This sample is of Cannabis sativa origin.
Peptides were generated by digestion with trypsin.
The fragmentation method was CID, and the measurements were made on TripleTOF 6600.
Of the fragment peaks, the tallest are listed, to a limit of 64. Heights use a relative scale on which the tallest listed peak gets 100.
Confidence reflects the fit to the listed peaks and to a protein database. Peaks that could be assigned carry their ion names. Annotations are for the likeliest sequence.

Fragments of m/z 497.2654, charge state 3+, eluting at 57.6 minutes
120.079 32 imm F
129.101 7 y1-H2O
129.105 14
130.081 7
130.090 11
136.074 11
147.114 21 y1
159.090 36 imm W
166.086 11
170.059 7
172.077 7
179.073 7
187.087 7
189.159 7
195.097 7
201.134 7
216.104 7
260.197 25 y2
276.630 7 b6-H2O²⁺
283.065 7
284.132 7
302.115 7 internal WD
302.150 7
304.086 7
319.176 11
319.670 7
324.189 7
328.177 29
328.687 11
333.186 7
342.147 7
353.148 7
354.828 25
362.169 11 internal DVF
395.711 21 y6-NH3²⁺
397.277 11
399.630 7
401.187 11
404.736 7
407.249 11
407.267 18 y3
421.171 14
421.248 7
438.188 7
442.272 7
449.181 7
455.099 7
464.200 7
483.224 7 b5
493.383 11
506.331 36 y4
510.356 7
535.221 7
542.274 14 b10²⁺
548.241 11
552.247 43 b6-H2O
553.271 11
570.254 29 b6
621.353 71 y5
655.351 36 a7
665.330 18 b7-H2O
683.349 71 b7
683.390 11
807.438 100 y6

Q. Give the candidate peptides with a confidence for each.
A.
#1 DGRGPSIWDVFIK (99%)